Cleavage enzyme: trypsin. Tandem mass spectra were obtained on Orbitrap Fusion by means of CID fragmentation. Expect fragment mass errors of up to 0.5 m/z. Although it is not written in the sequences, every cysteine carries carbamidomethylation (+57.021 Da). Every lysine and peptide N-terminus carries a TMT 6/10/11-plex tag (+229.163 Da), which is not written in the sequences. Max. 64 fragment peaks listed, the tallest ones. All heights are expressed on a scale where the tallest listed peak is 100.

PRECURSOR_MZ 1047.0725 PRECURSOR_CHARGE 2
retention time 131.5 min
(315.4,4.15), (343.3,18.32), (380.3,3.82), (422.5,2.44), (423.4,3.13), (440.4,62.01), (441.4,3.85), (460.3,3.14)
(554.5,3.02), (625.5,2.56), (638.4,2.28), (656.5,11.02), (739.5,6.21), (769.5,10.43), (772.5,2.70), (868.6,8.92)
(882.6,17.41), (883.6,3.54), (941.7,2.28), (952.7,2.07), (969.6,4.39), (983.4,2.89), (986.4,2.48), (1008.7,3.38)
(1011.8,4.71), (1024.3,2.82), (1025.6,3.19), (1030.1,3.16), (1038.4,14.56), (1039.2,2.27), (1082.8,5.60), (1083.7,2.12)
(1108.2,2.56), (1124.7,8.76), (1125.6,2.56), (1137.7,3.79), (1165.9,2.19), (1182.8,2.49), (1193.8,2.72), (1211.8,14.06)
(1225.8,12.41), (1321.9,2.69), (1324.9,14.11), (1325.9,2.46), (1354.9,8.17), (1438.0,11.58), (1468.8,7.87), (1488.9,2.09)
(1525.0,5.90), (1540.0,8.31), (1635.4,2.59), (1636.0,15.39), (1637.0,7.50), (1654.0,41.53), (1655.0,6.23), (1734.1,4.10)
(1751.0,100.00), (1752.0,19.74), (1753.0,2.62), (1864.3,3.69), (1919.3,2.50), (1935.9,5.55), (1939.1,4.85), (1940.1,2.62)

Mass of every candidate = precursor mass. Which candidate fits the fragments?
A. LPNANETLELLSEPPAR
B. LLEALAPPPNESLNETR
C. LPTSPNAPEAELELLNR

The peptide is LPNANETLELLSEPPAR (A).

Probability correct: 99%
Explained peaks:
- 315.4: a1
- 343.3: y3 or b1
- 440.4: y4
- 441.4: y4 13C
- 554.5: b3
- 625.5: b4
- 638.4: y6-H2O
- 656.5: y6
- 739.5: b5
- 769.5: y7
- 868.6: b6
- 882.6: y8
- 883.6: y8 13C
- 941.7: a7
- 952.7: b7-NH3
- 969.6: b7
- 1011.8: y9
- 1038.4: parent-H2O++
- 1082.8: b8
- 1083.7: b8 13C
- 1124.7: y10
- 1125.6: y10 13C
- 1193.8: b9-H2O
- 1211.8: b9
- 1225.8: y11
- 1324.9: b10
- 1325.9: b10 13C
- 1354.9: y12
- 1438.0: b11
- 1468.8: y13
- 1525.0: b12
- 1540.0: y14
- 1636.0: b13-H2O
- 1654.0: y15 or b13
- 1751.0: y16
- 1752.0: y16 13C
- 1919.3: b16